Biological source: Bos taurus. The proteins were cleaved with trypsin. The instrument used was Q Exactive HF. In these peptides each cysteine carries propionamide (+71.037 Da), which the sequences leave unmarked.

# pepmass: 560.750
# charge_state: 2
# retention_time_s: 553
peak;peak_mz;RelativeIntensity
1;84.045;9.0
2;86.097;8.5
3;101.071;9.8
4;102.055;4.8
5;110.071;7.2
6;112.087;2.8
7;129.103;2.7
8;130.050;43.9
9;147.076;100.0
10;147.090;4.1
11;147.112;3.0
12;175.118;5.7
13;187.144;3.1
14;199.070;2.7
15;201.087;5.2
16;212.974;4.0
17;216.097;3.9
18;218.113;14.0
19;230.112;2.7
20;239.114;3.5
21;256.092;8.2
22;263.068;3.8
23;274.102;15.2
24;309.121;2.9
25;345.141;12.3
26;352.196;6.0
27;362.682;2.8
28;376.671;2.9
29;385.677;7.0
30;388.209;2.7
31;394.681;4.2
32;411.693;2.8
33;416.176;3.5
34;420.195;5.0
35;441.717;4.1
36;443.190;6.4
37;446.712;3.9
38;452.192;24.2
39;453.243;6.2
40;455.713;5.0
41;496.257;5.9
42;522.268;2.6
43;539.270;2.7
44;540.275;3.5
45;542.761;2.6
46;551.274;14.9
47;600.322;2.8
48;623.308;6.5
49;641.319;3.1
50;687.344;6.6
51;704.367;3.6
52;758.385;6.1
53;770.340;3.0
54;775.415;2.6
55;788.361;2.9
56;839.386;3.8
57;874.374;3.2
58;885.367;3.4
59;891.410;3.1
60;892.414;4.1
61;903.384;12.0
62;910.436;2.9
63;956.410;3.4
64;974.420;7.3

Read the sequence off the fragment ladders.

The neutral mass calculated from the precursor m/z 560.750 and charge 2+ is 1119.485 Da.

The b series is read from the N-terminus and starts from a proton (1.007):
b(n) 352.196: +351.189 = an unresolved gap
b(n) 453.243: +101.047 = T
b(n) 540.275: +87.032 = S
b(n) 641.319: +101.044 = T
b(n) 788.361: +147.042 = M(+15.99)
b(n) 903.384: +115.023 = D
b(n) 974.420: +71.036 = A
From the last b ion to the whole peptide (MH+ - H2O): 128.06 = Q

So far the sequence reads {351.189}TSTM[+15.9949]DAQ, with masses in place of the unread parts.

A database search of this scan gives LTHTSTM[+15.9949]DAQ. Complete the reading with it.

351.189: LTH, 351.191 by calculation
Whole peptide: calculated 1119.487 Da, measured 1119.485.

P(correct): 99%
Identified fragments:
  147.076 y1
  218.113 y2
  352.196 b3
  453.243 b4
  540.275 b5
  641.319 b6
  788.361 b7
  394.681 b7²⁺
  903.384 b8
  452.192 b8²⁺
  974.420 b9
  130.050 y1-NH3
  201.087 y2-NH3
  416.176 y4-CH4SO
  522.268 b5-H2O
  623.308 b6-H2O
  770.340 b7-H2O
  385.677 b7-H2O²⁺
  839.386 b8-CH4SO
  885.367 b8-H2O
  443.190 b8-H2O²⁺
  956.410 b9-H2O
  187.144 a2
  239.114 TH internal
  263.068 M[+15.9949]D internal
  84.045 immonium Q-NH3
  86.097 immonium L/I
  101.071 immonium Q
  110.071 immonium H